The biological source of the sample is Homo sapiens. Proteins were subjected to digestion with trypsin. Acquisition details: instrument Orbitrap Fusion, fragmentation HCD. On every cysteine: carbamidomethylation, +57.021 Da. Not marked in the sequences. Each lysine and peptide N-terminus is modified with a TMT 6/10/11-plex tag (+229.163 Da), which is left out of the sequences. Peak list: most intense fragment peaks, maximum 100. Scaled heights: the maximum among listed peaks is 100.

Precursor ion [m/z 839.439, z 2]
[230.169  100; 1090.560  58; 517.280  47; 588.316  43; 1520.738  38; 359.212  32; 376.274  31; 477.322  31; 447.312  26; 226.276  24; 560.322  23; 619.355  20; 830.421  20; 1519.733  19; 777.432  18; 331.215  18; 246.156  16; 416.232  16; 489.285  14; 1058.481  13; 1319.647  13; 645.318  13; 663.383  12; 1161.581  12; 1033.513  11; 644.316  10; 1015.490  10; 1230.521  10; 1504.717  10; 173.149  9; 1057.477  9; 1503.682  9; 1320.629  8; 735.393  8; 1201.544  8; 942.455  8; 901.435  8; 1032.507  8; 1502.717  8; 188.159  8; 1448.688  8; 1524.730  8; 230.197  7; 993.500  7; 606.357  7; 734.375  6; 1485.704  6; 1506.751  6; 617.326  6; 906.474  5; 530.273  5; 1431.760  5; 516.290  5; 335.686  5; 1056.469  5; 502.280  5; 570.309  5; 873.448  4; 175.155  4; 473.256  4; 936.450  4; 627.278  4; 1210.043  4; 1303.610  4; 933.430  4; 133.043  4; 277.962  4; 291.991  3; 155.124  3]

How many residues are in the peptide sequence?
It has 12 residues.

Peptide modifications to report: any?
No modifications to list.

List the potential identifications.
EGTAPSENGETK
Assignment confidence: confident
Other candidates: none close

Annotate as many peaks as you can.
| m/z | ion |
|---|---|
| 230.17 | whole tag |
| 331.22 | a1 |
| 359.21 | b1 |
| 376.27 | y1 |
| 416.23 | b2 |
| 477.32 | y2 |
| 489.29 | a3 |
| 517.28 | b3 |
| 560.32 | a4 |
| 570.31 | b4-H2O |
| 588.32 | b4 |
| 606.36 | y3 |
| 663.38 | y4 |
| 777.43 | y5 |
| 830.42 | prec-H2O 2+ |
| 873.45 | a7 |
| 901.44 | b7 |
| 906.47 | y6 |
| 993.50 | y7 |
| 1015.49 | b8 |
| 1090.56 | y8 |
| 1161.58 | y9 |
| 1201.54 | b10 |
| 1319.65 | y11 |

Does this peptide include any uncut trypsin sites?
No site was missed.